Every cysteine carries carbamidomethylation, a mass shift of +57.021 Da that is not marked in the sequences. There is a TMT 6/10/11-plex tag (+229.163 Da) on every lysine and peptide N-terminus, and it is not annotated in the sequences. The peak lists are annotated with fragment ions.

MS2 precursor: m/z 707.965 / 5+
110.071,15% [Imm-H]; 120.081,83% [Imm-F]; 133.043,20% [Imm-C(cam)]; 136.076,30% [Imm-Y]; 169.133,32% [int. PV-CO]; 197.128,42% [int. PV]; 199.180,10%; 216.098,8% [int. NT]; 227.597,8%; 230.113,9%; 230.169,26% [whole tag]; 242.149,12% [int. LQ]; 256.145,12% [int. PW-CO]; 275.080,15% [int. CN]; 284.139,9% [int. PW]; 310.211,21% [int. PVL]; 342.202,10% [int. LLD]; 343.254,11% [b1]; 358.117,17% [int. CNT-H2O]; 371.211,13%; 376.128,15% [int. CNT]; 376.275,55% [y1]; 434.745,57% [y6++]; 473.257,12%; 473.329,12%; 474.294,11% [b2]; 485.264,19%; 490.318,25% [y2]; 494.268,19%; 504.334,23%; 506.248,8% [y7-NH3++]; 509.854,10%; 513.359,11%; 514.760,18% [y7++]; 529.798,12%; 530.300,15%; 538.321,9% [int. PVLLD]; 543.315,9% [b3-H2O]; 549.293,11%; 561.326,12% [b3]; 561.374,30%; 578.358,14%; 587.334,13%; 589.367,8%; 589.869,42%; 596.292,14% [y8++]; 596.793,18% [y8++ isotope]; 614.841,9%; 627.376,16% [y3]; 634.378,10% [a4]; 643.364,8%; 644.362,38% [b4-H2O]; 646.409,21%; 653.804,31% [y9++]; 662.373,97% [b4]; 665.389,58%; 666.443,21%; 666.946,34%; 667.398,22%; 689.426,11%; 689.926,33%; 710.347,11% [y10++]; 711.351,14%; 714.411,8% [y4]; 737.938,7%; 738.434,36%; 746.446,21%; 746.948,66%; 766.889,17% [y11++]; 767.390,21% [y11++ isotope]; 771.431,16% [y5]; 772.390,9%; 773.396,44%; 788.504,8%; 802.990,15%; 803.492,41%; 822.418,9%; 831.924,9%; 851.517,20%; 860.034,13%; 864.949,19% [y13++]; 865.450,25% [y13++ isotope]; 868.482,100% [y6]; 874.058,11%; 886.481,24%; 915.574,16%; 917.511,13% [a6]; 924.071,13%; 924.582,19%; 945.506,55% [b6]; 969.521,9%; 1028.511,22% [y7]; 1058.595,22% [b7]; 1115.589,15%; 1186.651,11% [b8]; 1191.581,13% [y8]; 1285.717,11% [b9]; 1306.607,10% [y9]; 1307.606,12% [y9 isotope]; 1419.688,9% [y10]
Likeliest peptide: IMSTPWLQVCNTFPVLLDYCPGSHNK 0.99
Mods: only the fixed ones
Calculated monoisotopic mass: 3534.7868 Da
Intensity explained: 56%
Bond coverage: 20 of 25
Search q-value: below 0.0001
Protein match: Cytochrome P450 2C50 (Cyp2c50, Q91X77)
Location: 207-232
Protein's organism: Mus musculus
Measured neutral mass: 3534.789 Da

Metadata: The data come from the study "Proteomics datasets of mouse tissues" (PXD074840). Sample source (organism): Mus musculus. Sample conditions: strain: C57BL/6N; sex: male and female mixed in TMT set. Peptides were produced with trypsin as the protease. Spectra from Orbitrap Exploris 240, fragmentation method HCD.